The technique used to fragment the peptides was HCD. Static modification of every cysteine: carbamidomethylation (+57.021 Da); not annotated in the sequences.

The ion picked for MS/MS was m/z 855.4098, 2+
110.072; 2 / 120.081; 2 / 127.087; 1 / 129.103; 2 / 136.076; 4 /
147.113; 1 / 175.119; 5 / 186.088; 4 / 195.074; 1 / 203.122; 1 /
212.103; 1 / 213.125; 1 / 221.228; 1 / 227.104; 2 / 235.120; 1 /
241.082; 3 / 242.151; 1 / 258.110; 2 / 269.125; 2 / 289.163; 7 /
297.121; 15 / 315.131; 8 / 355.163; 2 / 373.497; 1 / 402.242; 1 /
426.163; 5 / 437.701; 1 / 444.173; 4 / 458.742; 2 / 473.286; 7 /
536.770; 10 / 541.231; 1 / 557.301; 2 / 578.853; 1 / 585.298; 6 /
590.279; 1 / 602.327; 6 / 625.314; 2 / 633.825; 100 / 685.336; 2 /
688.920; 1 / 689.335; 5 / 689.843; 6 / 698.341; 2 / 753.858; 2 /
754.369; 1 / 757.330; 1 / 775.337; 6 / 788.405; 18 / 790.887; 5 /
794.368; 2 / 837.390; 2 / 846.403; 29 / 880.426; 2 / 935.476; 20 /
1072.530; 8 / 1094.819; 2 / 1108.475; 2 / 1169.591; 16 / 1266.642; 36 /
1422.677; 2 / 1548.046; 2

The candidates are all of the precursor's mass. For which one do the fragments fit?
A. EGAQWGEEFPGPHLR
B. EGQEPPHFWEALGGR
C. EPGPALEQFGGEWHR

B, which is EGQEPPHFWEALGGR. Count of matched b and y ions: 3 for A, 20 for B and 3 for C.

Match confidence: 99%
Marked peaks:
y11^2+ 633.825
y11 1266.642
precursor-18^2+ 846.403
y8 935.476
y7 788.405
y10 1169.591
b3-18 297.121
y9^2+ 536.770
b3 315.131
y9 1072.530
y3 289.163
y5 473.286
y6 602.327
y12-18^2+ isotope 689.843
y10^2+ 585.298
b7 775.337
b4-18 426.163
y12-18^2+ 689.335
y14^2+ 790.887
y1 175.119
b4 444.173
internal-GQ 186.088
internal-QE 258.110
y12^2+ 698.341
imm. H 110.072
internal-PPHFWE 794.368
internal-QEP 355.163
b9 1108.475
y13-17^2+ 753.858
internal-EP 227.104
imm. F 120.081
y11-17^2+ 625.314
internal-PH 235.120
b7-18 757.330
b5 541.231
y4 402.242
internal-ALG 242.151